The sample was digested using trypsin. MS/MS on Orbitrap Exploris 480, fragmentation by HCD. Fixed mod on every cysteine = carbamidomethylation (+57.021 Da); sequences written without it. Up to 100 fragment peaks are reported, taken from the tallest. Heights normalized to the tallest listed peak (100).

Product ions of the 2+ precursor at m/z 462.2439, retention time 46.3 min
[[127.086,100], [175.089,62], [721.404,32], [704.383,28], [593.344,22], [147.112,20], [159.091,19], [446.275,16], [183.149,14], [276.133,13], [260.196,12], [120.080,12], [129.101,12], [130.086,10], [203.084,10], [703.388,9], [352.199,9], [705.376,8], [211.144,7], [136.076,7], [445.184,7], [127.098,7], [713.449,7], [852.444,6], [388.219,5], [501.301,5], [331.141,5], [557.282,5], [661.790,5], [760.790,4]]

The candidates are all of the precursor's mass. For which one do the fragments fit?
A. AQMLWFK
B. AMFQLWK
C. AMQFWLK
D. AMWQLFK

It is C, AMQFWLK.

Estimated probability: 99%
Fragment ions:
147.112: y1
260.196: y2
446.275: y3
593.344: y4
721.404: y5
852.444: y6
203.084: b2
331.141: b3
129.101: y1-18
130.086: y1-17
704.383: y5-17
175.089: a2
276.133: int. QF
120.080: imm(F)
159.091: imm(W)